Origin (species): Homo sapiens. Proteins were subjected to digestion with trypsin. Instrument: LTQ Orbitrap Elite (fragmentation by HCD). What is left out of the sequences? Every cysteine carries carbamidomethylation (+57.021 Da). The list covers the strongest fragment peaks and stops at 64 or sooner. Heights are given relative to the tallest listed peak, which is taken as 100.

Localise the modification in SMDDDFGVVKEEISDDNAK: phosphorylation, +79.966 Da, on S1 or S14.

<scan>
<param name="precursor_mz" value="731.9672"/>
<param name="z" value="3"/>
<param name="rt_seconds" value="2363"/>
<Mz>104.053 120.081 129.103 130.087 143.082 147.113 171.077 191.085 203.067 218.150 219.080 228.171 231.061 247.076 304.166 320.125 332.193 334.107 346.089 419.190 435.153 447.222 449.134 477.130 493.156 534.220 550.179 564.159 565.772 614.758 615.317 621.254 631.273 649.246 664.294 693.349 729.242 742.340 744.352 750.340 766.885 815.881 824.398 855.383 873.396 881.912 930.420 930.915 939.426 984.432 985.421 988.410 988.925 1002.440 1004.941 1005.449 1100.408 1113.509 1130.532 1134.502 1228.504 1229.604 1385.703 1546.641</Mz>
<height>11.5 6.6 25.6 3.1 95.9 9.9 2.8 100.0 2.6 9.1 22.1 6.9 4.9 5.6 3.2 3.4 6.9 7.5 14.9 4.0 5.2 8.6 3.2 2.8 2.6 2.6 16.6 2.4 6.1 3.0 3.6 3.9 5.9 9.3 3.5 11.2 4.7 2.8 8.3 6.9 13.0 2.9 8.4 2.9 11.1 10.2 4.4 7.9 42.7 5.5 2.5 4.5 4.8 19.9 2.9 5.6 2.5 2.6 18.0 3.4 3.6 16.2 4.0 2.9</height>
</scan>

It is S14, and not S1, that fits b(2) at 219.080, b(3) at 334.107 and y(16)(2+) at 930.915. SMDDDFGVVKEEIS[Phospho]DDNAK, with S14 as the site.

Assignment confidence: 99%
Peak identities: 191.085 (a(2)); 939.426 (y(17)-98(2+)); 129.103 (y(1)-18); 219.080 (b(2)); 1002.440 (y(9)-98); 1130.532 (y(10)-98); 1229.604 (y(11)-98); 346.089 (int DDD); 766.885 (y(14)-98(2+)); 104.053 (imm M); 693.349 (y(13)-98(2+)); 873.396 (y(15)(2+)); 881.912 (y(16)-98(2+)); 147.113 (y(1)); 218.150 (y(2)); 447.222 (y(4)); 824.398 (y(15)-98(2+)); 744.352 (y(7)-98); 930.915 (y(16)(2+)); 334.107 (b(3)); 332.193 (y(3)); 228.171 (int VK); 120.081 (imm F); 565.772 (y(10)-98(2+)); 631.273 (y(6)-98); 247.076 (int MD); 1005.449 (y(18)-98(2+) M+1); 435.153 (int DDFG); 231.061 (int DD); 729.242 (y(6)); 988.410 (y(17)(2+)); 419.190 (int DFGV); 1385.703 (y(13)-98); 1228.504 (y(10)); 664.294 (y(11)(2+)); 320.125 (int DFG); 304.166 (int FGV); 449.134 (b(4)); 130.087 (y(1)-17); 614.758 (y(10)(2+)); 815.881 (y(14)(2+)); 1004.941 (y(18)-98(2+)); 477.130 (int MDDD); 742.340 (y(13)(2+)); 493.156 (int DDDF); 203.067 (int DD-28); 1100.408 (y(9)); 564.159 (b(5))